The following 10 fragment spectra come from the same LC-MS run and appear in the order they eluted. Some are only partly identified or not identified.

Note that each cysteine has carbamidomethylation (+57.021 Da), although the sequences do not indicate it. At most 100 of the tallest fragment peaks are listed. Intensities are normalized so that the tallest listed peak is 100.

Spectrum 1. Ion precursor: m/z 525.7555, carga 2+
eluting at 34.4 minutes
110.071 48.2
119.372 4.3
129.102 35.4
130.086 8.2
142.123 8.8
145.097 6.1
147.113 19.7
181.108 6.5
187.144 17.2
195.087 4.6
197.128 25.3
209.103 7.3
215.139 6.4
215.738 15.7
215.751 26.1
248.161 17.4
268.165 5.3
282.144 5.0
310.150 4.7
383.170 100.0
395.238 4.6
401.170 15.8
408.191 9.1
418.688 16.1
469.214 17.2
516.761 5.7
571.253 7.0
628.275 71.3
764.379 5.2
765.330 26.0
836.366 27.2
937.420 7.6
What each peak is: 383.170 = y6++, 628.275 = y5, 110.071 = immonium H, 129.102 = y1-H2O, 836.366 = y7, 765.330 = y6, 197.128 = b2-H2O, 147.113 = y1, 248.161 = y2, 187.144 = a2, 469.214 = y8++, 418.688 = y7++, 408.191 = y3, 130.086 = y1-NH3, 937.420 = y8, 209.103 = internal-AH, 571.253 = y4, 181.108 = internal-AH-CO, 215.139 = b2, 268.165 = b3-H2O, 310.150 = internal-TAH, 195.087 = internal-HG
Potential peptides:
  LTAHGYCTK - 0.99
Monoisotopic mass: 1049.4964 Da
Intensity explained: 83%
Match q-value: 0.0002
Precursor neutral mass: 1049.496 Da

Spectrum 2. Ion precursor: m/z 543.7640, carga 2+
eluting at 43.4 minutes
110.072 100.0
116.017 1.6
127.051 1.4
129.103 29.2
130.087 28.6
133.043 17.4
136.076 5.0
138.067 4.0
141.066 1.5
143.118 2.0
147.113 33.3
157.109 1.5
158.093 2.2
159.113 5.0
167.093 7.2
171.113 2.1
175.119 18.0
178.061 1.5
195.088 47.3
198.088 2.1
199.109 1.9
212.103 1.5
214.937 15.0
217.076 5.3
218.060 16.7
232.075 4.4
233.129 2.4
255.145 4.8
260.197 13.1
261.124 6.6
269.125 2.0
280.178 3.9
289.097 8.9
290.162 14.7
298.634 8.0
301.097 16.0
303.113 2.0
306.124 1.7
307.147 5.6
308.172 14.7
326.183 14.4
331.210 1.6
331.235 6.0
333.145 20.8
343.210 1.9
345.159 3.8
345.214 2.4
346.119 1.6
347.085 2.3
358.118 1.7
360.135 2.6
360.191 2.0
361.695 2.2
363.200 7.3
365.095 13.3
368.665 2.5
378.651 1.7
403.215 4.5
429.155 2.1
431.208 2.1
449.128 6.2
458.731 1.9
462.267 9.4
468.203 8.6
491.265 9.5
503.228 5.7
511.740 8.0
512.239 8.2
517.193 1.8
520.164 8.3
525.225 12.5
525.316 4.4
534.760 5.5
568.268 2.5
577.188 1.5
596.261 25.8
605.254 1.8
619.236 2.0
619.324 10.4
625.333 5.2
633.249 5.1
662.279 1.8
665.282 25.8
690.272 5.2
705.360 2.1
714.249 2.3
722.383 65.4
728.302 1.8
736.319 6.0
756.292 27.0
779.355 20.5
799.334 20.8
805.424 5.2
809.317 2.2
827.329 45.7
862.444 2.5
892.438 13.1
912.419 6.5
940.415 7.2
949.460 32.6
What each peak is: 110.072 = immonium H, 195.088 = b2, 827.329 = b8, 147.113 = y1, 949.460 = y9, 129.103 = y1-H2O, 130.087 = y1-NH3, 756.292 = b7, 596.261 = b6, 799.334 = a8, 779.355 = y7, 133.043 = immonium C(cam), 308.172 = b3, 290.162 = b3-H2O, 892.438 = y8, 260.197 = y2, 525.225 = b5, 619.324 = y6, 491.265 = y4, 289.097 = internal-CGA, 468.203 = b4, 298.634 = b6++, 167.093 = a2, 940.415 = b9, 912.419 = a9, 449.128 = internal-CGAC, 331.235 = y3, 534.760 = parent-H2O++, 232.075 = internal-AC, 280.178 = a3, 345.159 = internal-CAI, 360.135 = internal-GACA, 568.268 = a6, 809.317 = b8-H2O, 171.113 = internal-GI, 303.113 = internal-ACA, 143.118 = internal-GI-CO, 728.302 = a7, 378.651 = b7++
Potential peptides:
  HGICGACAIK - 0.99
Monoisotopic mass: 1085.5110 Da
Intensity explained: 61%
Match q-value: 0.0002
Precursor neutral mass: 1085.513 Da
Probable co-eluting peptide: CGM(ox)PYVSTR, charge 2, m/z 543.74; its peaks: 175.119 = y1, 218.060 = b2, 363.200 = y3, 365.095 = b3, 462.267 = y4, 625.333 = y5, 722.383 = y6

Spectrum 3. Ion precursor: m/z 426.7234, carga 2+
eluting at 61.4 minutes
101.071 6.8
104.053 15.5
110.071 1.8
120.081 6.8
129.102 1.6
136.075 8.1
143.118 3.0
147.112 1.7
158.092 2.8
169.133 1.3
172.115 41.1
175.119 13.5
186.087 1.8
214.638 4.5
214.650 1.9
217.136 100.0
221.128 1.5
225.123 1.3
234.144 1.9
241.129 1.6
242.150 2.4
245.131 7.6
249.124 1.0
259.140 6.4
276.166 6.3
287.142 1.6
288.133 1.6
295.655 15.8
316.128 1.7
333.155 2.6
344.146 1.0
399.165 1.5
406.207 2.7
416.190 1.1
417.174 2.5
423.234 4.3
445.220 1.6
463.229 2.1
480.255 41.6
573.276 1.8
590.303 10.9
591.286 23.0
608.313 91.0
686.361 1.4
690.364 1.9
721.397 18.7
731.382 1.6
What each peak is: 217.136 = a2, 608.313 = y5, 480.255 = y4, 591.286 = y5-NH3, 721.397 = y6, 295.655 = y5-H2O++, 104.053 = immonium M, 175.119 = y1, 590.303 = y5-H2O, 245.131 = b2, 120.081 = immonium F, 101.071 = immonium Q, 259.140 = y2-NH3, 276.166 = y2, 423.234 = y3, 158.092 = y1-NH3, 406.207 = y3-NH3, 333.155 = internal-QGF, 242.150 = internal-IQ, 463.229 = y4-NH3, 186.087 = internal-QG, 221.128 = internal-FT-CO, 249.124 = internal-FT
Potential peptides:
  MIQGFTR - 0.99
Monoisotopic mass: 851.4324 Da
Intensity explained: 81%
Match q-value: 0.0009
Precursor neutral mass: 851.432 Da

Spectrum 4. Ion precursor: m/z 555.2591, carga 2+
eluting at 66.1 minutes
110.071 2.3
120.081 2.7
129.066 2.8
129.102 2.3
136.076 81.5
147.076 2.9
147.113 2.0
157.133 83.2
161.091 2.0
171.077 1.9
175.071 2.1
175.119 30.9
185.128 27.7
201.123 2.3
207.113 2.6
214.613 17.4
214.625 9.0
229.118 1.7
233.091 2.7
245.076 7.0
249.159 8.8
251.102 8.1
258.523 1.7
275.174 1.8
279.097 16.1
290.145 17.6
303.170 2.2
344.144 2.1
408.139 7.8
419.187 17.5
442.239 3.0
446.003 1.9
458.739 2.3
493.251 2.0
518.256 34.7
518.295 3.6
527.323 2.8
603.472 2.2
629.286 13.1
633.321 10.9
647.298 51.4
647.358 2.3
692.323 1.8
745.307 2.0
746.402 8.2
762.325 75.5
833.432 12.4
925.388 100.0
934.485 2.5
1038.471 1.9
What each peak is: 925.388 = y7, 157.133 = a2, 136.076 = immonium Y, 762.325 = y6, 647.298 = y5, 518.256 = y4, 175.119 = y1, 185.128 = b2, 290.145 = y2, 419.187 = y3, 279.097 = internal-YD, 629.286 = y5-H2O, 251.102 = internal-YD-CO, 408.139 = internal-YDE, 245.076 = internal-DE, 201.123 = internal-EV-CO, 344.144 = internal-DEV, 1038.471 = y8, 229.118 = internal-EV
Potential peptides:
  ALYDEVEDR - 0.99
Monoisotopic mass: 1108.5037 Da
Intensity explained: 82%
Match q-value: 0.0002
Precursor neutral mass: 1108.504 Da

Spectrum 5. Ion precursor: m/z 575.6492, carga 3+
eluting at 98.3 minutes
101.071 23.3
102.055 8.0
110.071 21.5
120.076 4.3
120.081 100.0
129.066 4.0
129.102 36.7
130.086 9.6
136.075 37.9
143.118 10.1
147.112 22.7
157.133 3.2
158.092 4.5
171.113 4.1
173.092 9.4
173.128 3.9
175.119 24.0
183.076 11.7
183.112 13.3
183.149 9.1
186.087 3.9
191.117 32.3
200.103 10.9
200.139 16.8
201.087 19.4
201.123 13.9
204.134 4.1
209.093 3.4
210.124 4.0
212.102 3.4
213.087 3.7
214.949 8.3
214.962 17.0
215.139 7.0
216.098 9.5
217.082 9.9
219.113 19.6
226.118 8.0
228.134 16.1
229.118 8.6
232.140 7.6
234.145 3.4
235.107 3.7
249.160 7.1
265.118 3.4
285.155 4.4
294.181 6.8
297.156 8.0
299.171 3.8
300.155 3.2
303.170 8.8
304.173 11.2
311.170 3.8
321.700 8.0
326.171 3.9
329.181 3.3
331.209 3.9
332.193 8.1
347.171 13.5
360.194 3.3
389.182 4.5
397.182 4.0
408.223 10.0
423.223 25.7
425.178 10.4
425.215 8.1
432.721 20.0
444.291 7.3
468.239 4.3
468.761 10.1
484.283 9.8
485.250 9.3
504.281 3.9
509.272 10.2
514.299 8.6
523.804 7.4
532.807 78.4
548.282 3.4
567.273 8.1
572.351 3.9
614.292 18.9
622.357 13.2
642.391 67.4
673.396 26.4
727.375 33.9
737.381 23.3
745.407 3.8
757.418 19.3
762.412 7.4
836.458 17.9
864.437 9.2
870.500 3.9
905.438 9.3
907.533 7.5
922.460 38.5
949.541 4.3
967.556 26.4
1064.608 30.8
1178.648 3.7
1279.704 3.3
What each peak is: 120.081 = immonium F, 532.807 = y9++, 642.391 = y5, 129.102 = y1-H2O, 191.117 = a2, 1064.608 = y9, 967.556 = y8, 423.223 = internal-PPID, 101.071 = immonium Q, 147.112 = y1, 219.113 = b2, 757.418 = y6, 347.171 = b3, 484.283 = y8++, 130.086 = y1-NH3, 321.700 = y5++, 102.055 = immonium E, 523.804 = y9-H2O++, 949.541 = y8-H2O, 870.500 = y7, 326.171 = internal-PID, 299.171 = internal-AQV, 311.170 = internal-QVT-H2O, 745.407 = y13-NH3++, 1178.648 = y10, 1279.704 = y11, 329.181 = internal-QVT
Potential peptides:
  FAQVTNPPIDPIREK - 0.99
Monoisotopic mass: 1723.9257 Da
Intensity explained: 44%
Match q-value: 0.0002
Precursor neutral mass: 1723.926 Da

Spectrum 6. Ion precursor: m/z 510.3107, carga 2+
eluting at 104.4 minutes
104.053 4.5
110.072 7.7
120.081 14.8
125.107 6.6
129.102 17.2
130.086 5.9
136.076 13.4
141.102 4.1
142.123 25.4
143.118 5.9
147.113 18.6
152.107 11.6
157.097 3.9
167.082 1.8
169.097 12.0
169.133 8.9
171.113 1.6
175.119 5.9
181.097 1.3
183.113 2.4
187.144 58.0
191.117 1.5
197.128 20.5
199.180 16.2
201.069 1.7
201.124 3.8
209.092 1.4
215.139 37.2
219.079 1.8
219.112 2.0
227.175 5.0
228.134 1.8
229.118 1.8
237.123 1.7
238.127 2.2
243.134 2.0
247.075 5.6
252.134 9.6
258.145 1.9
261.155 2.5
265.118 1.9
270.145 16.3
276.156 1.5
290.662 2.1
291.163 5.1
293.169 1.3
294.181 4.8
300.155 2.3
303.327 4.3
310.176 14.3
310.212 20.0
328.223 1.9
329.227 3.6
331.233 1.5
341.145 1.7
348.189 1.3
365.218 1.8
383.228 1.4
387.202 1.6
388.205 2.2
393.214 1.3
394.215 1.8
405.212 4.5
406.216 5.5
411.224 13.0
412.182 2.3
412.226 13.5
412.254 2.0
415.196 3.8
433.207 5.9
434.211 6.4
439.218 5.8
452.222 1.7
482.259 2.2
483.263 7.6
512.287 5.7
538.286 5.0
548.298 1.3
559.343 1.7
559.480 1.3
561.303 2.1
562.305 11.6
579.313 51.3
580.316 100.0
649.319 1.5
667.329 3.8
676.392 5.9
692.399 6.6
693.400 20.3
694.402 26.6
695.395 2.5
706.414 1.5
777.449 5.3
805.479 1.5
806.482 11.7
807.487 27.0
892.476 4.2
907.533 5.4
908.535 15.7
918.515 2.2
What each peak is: 187.144 = a2, 579.313 = y5, 215.139 = b2, 197.128 = b2-H2O, 310.212 = b3-H2O, 147.113 = y1, 129.102 = y1-H2O, 270.145 = internal-PAT, 310.176 = y2, 136.076 = immonium Y, 411.224 = y3, 252.134 = internal-PAT-H2O, 692.399 = y6, 433.207 = internal-PATY, 130.086 = y1-NH3, 482.259 = y4, 561.303 = y5-H2O, 328.223 = b3, 805.479 = y7, 383.228 = internal-IPAT, 393.214 = y3-H2O
Potential peptides:
  LTIIPATYK - 0.99
Monoisotopic mass: 1018.6063 Da
Intensity explained: 38%
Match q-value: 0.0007
Precursor neutral mass: 1018.607 Da

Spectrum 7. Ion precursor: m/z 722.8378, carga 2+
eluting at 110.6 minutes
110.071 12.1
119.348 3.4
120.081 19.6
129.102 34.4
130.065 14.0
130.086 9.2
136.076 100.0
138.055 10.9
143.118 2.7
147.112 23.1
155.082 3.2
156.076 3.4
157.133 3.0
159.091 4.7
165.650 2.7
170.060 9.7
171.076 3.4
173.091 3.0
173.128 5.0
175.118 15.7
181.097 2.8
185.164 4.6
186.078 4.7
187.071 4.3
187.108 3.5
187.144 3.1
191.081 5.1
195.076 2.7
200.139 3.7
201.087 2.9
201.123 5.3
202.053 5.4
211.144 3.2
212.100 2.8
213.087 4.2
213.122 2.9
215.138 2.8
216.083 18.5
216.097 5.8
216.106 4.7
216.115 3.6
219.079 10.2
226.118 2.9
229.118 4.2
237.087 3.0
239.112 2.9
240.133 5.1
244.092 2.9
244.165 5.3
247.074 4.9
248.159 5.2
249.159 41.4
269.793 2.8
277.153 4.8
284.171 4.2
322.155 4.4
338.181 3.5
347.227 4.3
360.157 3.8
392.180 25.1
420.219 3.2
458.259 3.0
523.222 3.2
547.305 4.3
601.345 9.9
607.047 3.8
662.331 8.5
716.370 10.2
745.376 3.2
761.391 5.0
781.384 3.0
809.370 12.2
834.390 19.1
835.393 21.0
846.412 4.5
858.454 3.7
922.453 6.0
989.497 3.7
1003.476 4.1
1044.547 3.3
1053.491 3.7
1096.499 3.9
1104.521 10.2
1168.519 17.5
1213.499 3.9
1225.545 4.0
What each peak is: 136.076 = immonium Y, 249.159 = a2, 129.102 = y1-H2O, 392.180 = b3, 147.112 = y1, 1168.519 = y10, 809.370 = y7, 1104.521 = y10-CH4SO, 130.086 = y1-NH3, 662.331 = y6, 922.453 = y8, 248.159 = y2, 277.153 = b2, 347.227 = y3, 547.305 = y5, 360.157 = internal-LDM, 989.497 = y9-CH4SO, 1053.491 = y9, 858.454 = y8-CH4SO, 523.222 = b4, 458.259 = y4-H2O
Potential peptides:
  YLDMIM(ox)DAEVTK - 0.99
Monoisotopic mass: 1443.6626 Da
Intensity explained: 47%
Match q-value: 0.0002
Precursor neutral mass: 1443.661 Da

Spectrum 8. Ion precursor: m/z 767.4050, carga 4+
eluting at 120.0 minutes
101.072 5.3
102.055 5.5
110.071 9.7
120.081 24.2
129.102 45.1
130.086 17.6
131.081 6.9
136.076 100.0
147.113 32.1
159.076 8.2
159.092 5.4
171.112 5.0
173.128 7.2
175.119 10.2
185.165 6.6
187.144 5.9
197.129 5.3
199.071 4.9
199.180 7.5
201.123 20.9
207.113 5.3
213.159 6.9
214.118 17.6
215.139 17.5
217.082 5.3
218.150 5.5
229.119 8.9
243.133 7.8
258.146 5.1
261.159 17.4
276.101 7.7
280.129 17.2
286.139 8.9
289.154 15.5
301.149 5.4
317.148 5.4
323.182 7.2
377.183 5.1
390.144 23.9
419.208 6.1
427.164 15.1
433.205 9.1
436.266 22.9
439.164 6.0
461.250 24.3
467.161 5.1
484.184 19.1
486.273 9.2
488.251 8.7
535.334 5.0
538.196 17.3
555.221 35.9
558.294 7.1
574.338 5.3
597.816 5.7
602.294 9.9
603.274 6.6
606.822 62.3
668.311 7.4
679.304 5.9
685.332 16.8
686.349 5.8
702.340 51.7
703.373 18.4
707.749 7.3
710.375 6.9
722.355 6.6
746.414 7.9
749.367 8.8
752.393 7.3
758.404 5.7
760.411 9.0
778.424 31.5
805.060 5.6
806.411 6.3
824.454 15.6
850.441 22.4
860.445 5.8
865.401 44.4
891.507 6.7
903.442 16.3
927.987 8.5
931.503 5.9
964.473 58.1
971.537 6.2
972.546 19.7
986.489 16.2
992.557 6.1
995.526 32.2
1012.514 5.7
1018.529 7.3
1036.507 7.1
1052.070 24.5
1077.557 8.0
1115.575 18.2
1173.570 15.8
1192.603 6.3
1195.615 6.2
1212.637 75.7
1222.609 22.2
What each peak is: 136.076 = immonium Y, 1212.637 = y12, 606.822 = y12++, 964.473 = b9, 702.340 = b7, 129.102 = y1-H2O, 865.401 = b8, 995.526 = y20++, 147.113 = y1, 1052.070 = y21++, 461.250 = y4, 436.266 = internal-GHKI, 201.123 = y2-NH3, 1115.575 = y11, 130.086 = y1-NH3, 214.118 = internal-NV, 824.454 = y16++, 110.071 = immonium H, 433.205 = b8++, 286.139 = internal-IGD, 927.987 = b18++, 159.076 = b2, 1077.557 = b10, 746.414 = y7, 1018.529 = y10, 323.182 = internal-GHK, 558.294 = y11++, 131.081 = a2, 213.159 = internal-VI, 603.274 = b6, 185.165 = internal-VI-CO, 1195.615 = y12-NH3, 931.503 = y9, 597.816 = y12-H2O++, 218.150 = y2, 301.149 = internal-QTA, 159.092 = immonium W, 574.338 = y5, 101.072 = immonium Q, 258.146 = y3-NH3, 377.183 = internal-NVY, 171.112 = internal-IG
Potential peptides:
  SASDKNVYVIGDAVGHKIPPSGQTAIWGAK - 0.99
Monoisotopic mass: 3065.5934 Da
Intensity explained: 56%
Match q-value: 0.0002
Precursor neutral mass: 3065.591 Da

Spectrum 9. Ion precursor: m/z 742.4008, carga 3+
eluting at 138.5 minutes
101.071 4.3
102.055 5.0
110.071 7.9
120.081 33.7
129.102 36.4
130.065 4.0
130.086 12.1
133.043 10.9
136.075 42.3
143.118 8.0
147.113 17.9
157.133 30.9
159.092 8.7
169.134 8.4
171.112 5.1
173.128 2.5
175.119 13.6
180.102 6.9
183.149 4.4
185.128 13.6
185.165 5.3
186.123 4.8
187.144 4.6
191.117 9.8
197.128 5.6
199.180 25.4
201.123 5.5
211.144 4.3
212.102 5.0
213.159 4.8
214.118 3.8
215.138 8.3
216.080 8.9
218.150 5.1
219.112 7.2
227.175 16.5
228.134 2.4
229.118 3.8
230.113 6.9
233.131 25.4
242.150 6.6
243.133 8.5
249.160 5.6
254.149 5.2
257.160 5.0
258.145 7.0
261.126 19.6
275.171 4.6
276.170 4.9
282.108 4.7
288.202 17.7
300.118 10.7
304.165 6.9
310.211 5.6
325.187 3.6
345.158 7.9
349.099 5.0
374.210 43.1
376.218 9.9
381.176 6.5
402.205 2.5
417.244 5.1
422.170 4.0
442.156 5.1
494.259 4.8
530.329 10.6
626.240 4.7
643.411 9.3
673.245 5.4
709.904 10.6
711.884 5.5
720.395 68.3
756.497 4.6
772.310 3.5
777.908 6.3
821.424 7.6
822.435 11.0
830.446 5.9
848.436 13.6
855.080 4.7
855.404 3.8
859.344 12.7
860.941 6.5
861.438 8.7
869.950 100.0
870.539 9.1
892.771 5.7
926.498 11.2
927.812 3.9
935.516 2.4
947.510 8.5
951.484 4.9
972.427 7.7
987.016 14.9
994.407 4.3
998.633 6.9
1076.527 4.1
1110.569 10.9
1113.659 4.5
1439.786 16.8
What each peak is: 720.395 = y12++, 288.202 = y2, 1439.786 = y12, 175.119 = y1, 848.436 = b15++, 530.329 = y4, 643.411 = y5, 870.539 = y7, 998.633 = y8, 777.908 = y13++, 711.884 = y12-NH3++, 185.165 = a2, 417.244 = y3, 102.055 = immonium E, 213.159 = b2, 756.497 = y6, 1113.659 = y9
Potential peptides:
  VLM(ox)IPTDPNDDKNILLELR - 0.50
  VLM(ox)IPTDPNDDKNIILELR - 0.50
The I/L forms fit the peaks equally well.
Precursor neutral mass: 2224.181 Da

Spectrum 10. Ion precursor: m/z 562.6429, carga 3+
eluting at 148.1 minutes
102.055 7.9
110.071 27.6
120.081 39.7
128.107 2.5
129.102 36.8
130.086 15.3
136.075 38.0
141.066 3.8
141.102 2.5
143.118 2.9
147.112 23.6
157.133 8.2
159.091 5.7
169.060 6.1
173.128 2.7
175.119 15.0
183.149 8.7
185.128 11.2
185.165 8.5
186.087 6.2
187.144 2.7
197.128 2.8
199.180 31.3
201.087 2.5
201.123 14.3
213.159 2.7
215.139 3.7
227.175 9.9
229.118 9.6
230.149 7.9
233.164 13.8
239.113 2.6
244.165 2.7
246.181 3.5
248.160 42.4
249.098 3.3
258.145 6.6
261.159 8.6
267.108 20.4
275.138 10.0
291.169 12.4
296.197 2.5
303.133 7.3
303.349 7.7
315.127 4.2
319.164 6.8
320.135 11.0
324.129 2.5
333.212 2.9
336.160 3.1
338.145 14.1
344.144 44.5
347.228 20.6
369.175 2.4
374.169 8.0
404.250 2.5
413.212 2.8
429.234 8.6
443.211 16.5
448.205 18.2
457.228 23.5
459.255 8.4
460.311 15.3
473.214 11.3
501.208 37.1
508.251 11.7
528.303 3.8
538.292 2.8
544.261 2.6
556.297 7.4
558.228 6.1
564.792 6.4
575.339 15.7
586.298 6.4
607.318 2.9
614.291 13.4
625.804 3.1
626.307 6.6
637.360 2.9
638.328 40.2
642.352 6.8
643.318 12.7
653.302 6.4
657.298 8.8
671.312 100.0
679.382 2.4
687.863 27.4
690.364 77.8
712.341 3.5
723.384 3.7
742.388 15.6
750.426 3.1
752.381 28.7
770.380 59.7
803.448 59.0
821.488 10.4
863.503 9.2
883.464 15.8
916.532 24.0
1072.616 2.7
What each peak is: 671.312 = b6, 690.364 = y6, 770.380 = b7, 803.448 = y7, 344.144 = internal-IDD, 248.160 = y2, 136.075 = immonium Y, 501.208 = b4, 129.102 = y1-H2O, 199.180 = internal-LI-CO, 110.071 = immonium H, 916.532 = y8, 147.112 = y1, 457.228 = internal-LIDD, 347.228 = y3, 267.108 = b2, 443.211 = internal-DDLV, 883.464 = b8, 575.339 = y5, 742.388 = a7, 460.311 = y4, 130.086 = y1-NH3, 201.123 = internal-VT, 338.145 = b3, 614.291 = b5, 643.318 = a6, 473.214 = a4, 320.135 = b3-H2O, 227.175 = internal-LI, 229.118 = internal-ID, 429.234 = internal-DLVT, 185.165 = internal-VL-CO, 230.149 = y2-H2O, 102.055 = immonium E, 653.302 = b6-H2O, 586.298 = a5, 528.303 = y10-NH3++, 249.098 = b2-H2O, 336.160 = b6++, 213.159 = internal-VL, 173.128 = internal-VT-CO, 1072.616 = y10, 239.113 = a2, 201.087 = internal-EA
Potential peptides:
  HEAYIGVLIDDLVTK - 0.99
Monoisotopic mass: 1684.9036 Da
Intensity explained: 67%
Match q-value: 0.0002
Precursor neutral mass: 1684.907 Da

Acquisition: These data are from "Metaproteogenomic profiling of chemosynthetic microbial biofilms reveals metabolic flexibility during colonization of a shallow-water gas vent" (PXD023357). The sample: organism: microbial mat metagenome (Epsilon- and Gammaproteobacteria); material: filamentous microbial biofilm; setting: shallow-water marine gas vent, about 3 m depth; extract: total protein, Laemmli buffer and urea, in-gel trypsin digest; method: label-free nanoLC-MS/MS, C18, Q Exactive HF, data-dependent acquisition. For digestion, trypsin was used.